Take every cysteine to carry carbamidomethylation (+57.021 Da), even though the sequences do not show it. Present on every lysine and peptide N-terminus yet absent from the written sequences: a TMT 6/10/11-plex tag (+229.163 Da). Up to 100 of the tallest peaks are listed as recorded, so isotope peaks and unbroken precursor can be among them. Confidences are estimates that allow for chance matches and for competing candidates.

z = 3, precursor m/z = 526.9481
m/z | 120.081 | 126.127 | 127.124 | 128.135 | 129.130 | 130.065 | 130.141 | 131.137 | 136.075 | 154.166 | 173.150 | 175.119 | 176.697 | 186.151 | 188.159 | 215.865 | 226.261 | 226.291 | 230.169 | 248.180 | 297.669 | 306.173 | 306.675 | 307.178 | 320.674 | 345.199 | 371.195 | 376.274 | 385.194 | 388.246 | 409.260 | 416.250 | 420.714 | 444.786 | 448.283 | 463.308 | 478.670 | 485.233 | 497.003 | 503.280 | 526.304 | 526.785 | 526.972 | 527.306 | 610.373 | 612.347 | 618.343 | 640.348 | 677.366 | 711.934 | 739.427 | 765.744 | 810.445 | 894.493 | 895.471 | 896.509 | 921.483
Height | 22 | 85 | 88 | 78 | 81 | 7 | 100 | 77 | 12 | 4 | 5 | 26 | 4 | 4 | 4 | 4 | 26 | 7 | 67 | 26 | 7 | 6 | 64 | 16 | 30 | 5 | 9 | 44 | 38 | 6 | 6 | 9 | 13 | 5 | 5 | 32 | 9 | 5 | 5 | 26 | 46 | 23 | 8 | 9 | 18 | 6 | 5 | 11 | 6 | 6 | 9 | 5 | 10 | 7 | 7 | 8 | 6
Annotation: y1 376.274, y2 463.308, y3 610.373, y4 739.427, y5 810.445, b1 416.250, b2 503.280, b3 640.348, b3^2+ 320.674, b4^2+ 385.194, b5^2+ 420.714, b6^2+ 485.233, y6-H2O 921.483, a1 388.246, a3 612.347, imm(F) 120.081, intact tag 230.169, reporter 126.127, reporter 127.124, reporter 128.135, reporter 129.130, reporter 130.141, reporter 131.137
Best hit: WSHEAEFSK
Assignment confidence: very high
Molecular formula: C67[13C]8H109N15[15N]2O20
Calculated monoisotopic mass: 1577.8244 Da
Precursor mass error: -1.2 ppm
Backbone bonds with an ion: 8 of 8
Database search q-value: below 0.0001
From protein: Diacylglycerol lipase-beta (DAGLB, Q8NCG7)
Residues: 620-628
Organism: Homo sapiens

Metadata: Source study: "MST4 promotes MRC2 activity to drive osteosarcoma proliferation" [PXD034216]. Organism(s): Homo sapiens. Recorded for this sample: strain: SaOS-2; material: osteosarcoma cells; tmt mix: MST4 overexpression and empty vector control, three replicates each. Proteolysis was carried out with trypsin. Peptides were fragmented with HCD and the spectra were recorded on Orbitrap Fusion.